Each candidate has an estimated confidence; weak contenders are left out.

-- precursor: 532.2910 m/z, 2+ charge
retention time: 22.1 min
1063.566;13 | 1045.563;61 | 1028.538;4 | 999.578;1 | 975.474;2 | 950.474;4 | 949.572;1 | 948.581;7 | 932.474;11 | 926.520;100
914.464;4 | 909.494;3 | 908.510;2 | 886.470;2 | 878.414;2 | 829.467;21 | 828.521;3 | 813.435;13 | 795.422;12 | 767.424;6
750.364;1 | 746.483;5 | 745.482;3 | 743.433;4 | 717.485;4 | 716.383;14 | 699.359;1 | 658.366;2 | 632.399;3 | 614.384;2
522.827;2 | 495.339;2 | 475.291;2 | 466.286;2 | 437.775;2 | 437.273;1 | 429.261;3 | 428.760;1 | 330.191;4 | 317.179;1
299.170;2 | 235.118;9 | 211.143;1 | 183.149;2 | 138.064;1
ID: HPLYRAGHL
Confidence: 99%
Modified residues: none
Elemental formula: C49H74N16O11
Error: -4.6 ppm
Cleavages seen: 5 of 8
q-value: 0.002
Neutral mass: 1062.567 Da
Order taken from the database: Y4-G7
Peak identities: 235.118: b2 | 330.191: b3-H2O | 658.366: PLYRAG internal | 699.359: y6-NH3 | 716.383: y6 | 767.424: a7 | 795.422: b7 | 829.467: y7 | 909.494: y8-NH3 | 914.464: b8-H2O | 926.520: y8 | 932.474: b8
Probable co-eluting peptide: LPRKHIQGL (2+), giving 211.143: b2 | 317.179: y3 | 495.339: b4 | 632.399: b5 | 745.482: b6

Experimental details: Biological source: Homo sapiens. Experimental condition: strain: C1R.B*07:02; material: B-lymphoblastoid cells; genotype: transfected with HLA-B*07:02; treatment: uninfected; extract: HLA class I peptides immunopurified with W6/32 antibody; fraction: pool 2. The peptides were analyzed without enzymatic digestion. Instrument of acquisition: Q Exactive.